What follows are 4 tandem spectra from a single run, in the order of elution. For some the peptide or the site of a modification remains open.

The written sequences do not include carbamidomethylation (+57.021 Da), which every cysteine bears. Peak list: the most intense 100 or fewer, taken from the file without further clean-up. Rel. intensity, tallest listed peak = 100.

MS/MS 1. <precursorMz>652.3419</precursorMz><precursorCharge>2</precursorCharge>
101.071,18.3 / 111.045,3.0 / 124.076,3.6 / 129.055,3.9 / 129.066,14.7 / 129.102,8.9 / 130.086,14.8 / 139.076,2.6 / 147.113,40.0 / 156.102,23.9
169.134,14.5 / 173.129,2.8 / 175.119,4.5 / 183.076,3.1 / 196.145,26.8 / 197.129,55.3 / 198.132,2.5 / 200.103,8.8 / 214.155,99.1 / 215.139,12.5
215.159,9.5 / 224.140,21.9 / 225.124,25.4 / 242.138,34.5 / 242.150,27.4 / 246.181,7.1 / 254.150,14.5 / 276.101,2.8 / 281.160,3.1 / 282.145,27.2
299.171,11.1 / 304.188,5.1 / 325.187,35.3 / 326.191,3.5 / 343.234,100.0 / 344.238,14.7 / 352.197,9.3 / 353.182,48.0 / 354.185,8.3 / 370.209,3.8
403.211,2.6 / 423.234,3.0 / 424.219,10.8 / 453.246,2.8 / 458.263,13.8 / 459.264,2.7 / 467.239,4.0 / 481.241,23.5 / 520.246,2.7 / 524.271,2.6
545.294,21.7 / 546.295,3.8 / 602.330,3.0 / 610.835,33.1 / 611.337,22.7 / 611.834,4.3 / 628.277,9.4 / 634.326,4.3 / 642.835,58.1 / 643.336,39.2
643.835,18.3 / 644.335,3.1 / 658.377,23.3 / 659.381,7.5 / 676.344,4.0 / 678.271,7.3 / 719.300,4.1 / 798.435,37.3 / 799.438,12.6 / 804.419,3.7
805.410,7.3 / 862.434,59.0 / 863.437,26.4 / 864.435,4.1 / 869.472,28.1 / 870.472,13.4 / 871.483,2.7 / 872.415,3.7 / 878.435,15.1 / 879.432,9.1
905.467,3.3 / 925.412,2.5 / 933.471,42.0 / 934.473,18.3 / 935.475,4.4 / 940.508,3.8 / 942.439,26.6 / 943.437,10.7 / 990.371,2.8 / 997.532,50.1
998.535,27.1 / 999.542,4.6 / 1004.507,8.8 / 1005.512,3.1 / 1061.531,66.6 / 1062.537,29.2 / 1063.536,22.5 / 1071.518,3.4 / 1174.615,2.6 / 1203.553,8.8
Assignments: 101.071 a1, 129.066 internal-GA, 129.102 y1-H2O, 130.086 y1-NH3, 147.113 y1, 169.134 internal-PV-CO, 197.129 internal-PV, 198.132 internal-PV 13C, 200.103 internal-GAA, 214.155 a2, 215.159 a2 13C, 224.140 b2-H2O, 225.124 b2-NH3, 242.150 b2, 246.181 y2, 276.101 internal-AGM(+15.99), 281.160 b3-H2O, 282.145 b3-NH3, 299.171 b3, 343.234 y3, 344.238 y3 13C, 352.197 b4-H2O, 353.182 b4-NH3, 354.185 b4-NH3 13C, 370.209 b4, 403.211 y7++, 423.234 b5-H2O, 424.219 b5-NH3, 458.263 y4, 459.264 y4 13C, 467.239 y9++, 481.241 b6-NH3, 545.294 y5, 546.295 y5 13C, 628.277 b7-NH3, 642.835 prec-H2O++, 643.336 prec-H2O++ 13C, 643.835 prec-H2O++ 13C2, 644.335 prec-H2O++ 13C3, 658.377 y6, 659.381 y6 13C, 798.435 y8-CH4SO, 799.438 y8-CH4SO 13C, 805.410 y7, 862.434 y8, 863.437 y8 13C, 864.435 y8 13C2, 869.472 y9-CH4SO, 870.472 y9-CH4SO 13C, 871.483 y9-CH4SO 13C2, 933.471 y9, 934.473 y9 13C, 935.475 y9 13C2, 940.508 y10-CH4SO, 942.439 b10-H2O, 943.437 b10-H2O 13C, 997.532 y11-CH4SO, 998.535 y11-CH4SO 13C, 999.542 y11-CH4SO 13C2, 1004.507 y10, 1005.512 y10 13C, 1061.531 y11, 1062.537 y11 13C, 1063.536 y11 13C2, 1174.615 y12
Proposed peptide: QLGAAGM(+15.99)LSDPVK at M+1 (99%)
Modified residues: oxidation on M7
Theoretical neutral mass: 1301.6649 Da
Bonds covered: 12 of 12
Order not fixed by the main ion series: none

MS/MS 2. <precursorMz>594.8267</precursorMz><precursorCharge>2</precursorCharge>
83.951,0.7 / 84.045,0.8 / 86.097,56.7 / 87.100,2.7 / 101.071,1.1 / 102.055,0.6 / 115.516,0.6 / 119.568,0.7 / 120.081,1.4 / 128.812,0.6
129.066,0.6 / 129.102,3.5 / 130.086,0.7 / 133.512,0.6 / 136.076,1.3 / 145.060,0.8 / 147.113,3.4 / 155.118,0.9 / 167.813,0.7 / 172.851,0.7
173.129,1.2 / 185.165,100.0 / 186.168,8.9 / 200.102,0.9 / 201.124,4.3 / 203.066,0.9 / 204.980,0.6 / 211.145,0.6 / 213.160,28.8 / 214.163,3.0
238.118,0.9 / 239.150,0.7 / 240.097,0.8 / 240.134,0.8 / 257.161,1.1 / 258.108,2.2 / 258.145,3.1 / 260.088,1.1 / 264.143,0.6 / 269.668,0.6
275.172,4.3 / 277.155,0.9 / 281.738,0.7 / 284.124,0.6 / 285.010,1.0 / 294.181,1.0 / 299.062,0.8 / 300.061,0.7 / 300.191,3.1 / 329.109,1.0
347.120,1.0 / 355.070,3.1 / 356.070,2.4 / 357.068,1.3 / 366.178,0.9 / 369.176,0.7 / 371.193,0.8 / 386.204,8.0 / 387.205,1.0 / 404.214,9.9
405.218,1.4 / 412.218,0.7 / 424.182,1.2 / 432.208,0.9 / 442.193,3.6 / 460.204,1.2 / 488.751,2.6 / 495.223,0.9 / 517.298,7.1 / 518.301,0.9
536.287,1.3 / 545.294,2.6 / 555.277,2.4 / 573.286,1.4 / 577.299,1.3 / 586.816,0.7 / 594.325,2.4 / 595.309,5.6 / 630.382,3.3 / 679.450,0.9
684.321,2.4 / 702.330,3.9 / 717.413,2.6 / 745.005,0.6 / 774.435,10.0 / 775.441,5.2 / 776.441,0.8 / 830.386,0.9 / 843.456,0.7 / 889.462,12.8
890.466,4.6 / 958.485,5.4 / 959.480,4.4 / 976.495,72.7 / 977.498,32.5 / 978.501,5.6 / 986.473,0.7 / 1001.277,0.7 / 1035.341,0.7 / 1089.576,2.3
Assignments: 84.045 E-H2O immonium, 86.097 L/I immonium, 87.100 L/I immonium 13C, 101.071 Q immonium, 102.055 E immonium, 129.102 y1-H2O, 130.086 y1-NH3, 145.060 internal-GS, 147.113 y1, 173.129 internal-IS-CO, 185.165 a2, 186.168 a2 13C, 201.124 internal-IS, 203.066 internal-SN(+0.98), 213.160 b2, 214.163 b2 13C, 240.097 internal-EQ-H2O, 257.161 y2-H2O, 258.108 internal-EQ, 258.145 y2-NH3, 260.088 internal-SN(+0.98)G, 275.172 y2, 300.191 b3, 347.120 internal-SN(+0.98)GS, 371.193 internal-IEQ, 386.204 y3-H2O, 387.205 y3-H2O 13C, 404.214 y3, 405.218 y3 13C, 488.751 y9++, 517.298 y4, 518.301 y4 13C, 536.287 y10-H2O++, 545.294 y10++, 630.382 y5, 717.413 y6, 774.435 y7, 775.441 y7 13C, 776.441 y7 13C2, 889.462 y8, 890.466 y8 13C, 958.485 y9-H2O, 959.480 y9-H2O 13C, 976.495 y9, 977.498 y9 13C, 978.501 y9 13C2, 1089.576 y10
Proposed peptide: VISN(+0.98)GSLIEQK (99%)
Modified residues: deamidation on N4
Theoretical neutral mass: 1187.6398 Da
Error: -0.8 ppm
Bonds covered: 10 of 10
Order not fixed by the main ion series: none

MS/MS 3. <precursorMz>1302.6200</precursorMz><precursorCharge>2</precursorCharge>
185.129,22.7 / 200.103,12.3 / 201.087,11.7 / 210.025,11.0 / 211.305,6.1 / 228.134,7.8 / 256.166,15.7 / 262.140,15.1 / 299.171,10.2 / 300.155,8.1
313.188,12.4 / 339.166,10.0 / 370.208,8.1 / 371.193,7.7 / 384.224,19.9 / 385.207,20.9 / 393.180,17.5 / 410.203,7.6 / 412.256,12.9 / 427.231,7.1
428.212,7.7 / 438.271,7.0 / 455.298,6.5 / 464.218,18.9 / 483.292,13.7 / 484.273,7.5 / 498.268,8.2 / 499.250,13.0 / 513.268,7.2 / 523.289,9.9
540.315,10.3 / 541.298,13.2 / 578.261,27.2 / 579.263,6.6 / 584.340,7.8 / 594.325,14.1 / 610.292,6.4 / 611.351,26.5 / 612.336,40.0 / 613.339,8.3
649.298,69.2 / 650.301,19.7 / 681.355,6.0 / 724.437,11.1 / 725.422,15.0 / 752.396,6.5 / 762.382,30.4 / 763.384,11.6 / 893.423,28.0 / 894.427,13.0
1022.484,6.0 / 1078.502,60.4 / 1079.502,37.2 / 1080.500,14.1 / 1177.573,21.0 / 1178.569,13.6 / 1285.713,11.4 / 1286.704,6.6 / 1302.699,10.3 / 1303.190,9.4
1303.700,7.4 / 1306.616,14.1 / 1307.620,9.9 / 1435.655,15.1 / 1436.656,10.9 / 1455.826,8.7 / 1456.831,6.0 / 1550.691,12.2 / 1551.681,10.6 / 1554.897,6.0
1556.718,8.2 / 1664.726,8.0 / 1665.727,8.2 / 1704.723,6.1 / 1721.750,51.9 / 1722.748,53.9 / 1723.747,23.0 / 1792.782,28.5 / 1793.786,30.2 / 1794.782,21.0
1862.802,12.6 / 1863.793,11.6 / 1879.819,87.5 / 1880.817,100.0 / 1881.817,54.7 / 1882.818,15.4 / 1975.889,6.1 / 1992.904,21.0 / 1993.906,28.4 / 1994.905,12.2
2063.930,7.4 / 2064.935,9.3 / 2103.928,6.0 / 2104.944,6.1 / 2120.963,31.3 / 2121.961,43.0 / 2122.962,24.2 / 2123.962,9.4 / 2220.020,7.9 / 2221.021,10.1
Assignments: 185.129 b2, 201.087 internal-AQ(+0.98), 228.134 internal-VGA, 256.166 b3, 262.140 y2, 299.171 internal-IAN, 300.155 internal-AQ(+0.98)V, 370.208 internal-IANA, 385.207 b4, 393.180 y3, 464.218 y4, 484.273 b5, 523.289 b6-H2O, 541.298 b6, 578.261 y5, 579.263 y5 13C, 584.340 a7, 594.325 b7-H2O, 612.336 b7, 613.339 b7 13C, 649.298 y6, 650.301 y6 13C, 725.422 b8, 762.382 y7, 763.384 y7 13C, 893.423 y8, 894.427 y8 13C, 1078.502 y10, 1079.502 y10 13C, 1080.500 y10 13C2, 1177.573 y11, 1178.569 y11 13C, 1306.616 y12, 1307.620 y12 13C, 1435.655 y13, 1436.656 y13 13C, 1550.691 y14, 1551.681 y14 13C, 1664.726 y15, 1665.727 y15 13C, 1704.723 y16-NH3, 1721.750 y16, 1722.748 y16 13C, 1723.747 y16 13C2, 1792.782 y17, 1793.786 y17 13C, 1794.782 y17 13C2, 1862.802 y18-NH3, 1863.793 y18-NH3 13C, 1879.819 y18, 1880.817 y18 13C, 1881.817 y18 13C2, 1882.818 y18 13C3, 1975.889 y19-NH3, 1992.904 y19, 1993.906 y19 13C, 1994.905 y19 13C2, 2063.930 y20, 2064.935 y20 13C, 2103.928 y21-NH3, 2104.944 y21-NH3 13C, 2120.963 y21, 2121.961 y21 13C, 2122.962 y21 13C2, 2123.962 y21 13C3, 2220.020 y22, 2221.021 y22 13C
Proposed peptide: AIAQ(+0.98)VGAISAGNDEEVGQMIANAMDK (85%); or AIAQVGAISAGNDEEVGQMIANAMDK at M+1 (10%)
Modified residues: deamidation on Q4
Theoretical neutral mass: 2603.2207 Da
Error: +1.8 ppm
Bonds covered: 22 of 25
Order not fixed by the main ion series: A1-I2, G17-Q18, D25-K26

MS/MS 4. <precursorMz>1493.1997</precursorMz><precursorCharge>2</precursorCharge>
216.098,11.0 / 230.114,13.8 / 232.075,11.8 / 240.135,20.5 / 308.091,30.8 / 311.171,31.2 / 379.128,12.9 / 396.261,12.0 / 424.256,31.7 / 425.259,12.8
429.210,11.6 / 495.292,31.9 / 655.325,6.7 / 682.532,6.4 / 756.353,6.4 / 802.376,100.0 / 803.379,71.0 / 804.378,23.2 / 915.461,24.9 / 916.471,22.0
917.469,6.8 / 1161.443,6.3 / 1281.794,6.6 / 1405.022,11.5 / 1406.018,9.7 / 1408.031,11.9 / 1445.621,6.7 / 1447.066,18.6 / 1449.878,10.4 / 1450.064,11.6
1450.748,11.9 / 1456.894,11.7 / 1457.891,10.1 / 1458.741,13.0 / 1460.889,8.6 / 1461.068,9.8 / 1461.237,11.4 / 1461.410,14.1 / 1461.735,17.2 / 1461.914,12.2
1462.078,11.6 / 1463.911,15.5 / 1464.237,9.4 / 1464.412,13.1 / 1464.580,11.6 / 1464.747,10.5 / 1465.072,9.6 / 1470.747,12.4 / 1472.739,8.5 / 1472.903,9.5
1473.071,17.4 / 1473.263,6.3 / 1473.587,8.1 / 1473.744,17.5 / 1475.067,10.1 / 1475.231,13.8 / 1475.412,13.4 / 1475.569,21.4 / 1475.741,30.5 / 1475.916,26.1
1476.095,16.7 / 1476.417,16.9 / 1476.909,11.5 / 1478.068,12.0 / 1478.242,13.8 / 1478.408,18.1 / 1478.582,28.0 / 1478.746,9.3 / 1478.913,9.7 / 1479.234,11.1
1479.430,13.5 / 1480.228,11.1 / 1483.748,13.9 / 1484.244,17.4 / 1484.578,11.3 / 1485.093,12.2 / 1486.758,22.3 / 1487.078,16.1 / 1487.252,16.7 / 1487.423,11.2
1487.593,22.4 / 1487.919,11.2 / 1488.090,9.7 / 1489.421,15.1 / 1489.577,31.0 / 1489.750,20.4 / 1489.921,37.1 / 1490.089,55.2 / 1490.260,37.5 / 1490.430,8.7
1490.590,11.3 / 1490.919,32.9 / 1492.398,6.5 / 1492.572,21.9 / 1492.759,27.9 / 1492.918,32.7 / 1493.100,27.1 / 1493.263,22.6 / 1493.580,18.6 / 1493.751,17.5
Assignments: 216.098 b2, 308.091 y2, 379.128 y3, 429.210 b4, 802.376 y8, 803.379 y8 13C, 804.378 y8 13C2, 915.461 y9, 916.471 y9 13C, 917.469 y9 13C2, 1161.443 b11-NH3, 1445.621 b14-H2O
Proposed peptide: NTNVTDN(+0.98)DMATLATLYTEVLPAAALACE at M+2 (80%); or NTN(+0.98)VTDNDMATLATLYTEVLPAAALACE at M+2 (5%)

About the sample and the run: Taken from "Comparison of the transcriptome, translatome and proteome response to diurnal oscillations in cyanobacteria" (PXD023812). Source organism: Synechocystis sp. PCC 6803 substr. GT-I. The sample: strain: PCC 6803 substrain GT-I; material: cells; medium: BG-11; setting: turbidostat photobioreactor, artificial day-night light regime, 7% CO2. Peptides were produced with trypsin as the protease. Data were collected with HCD fragmentation on Q Exactive HF.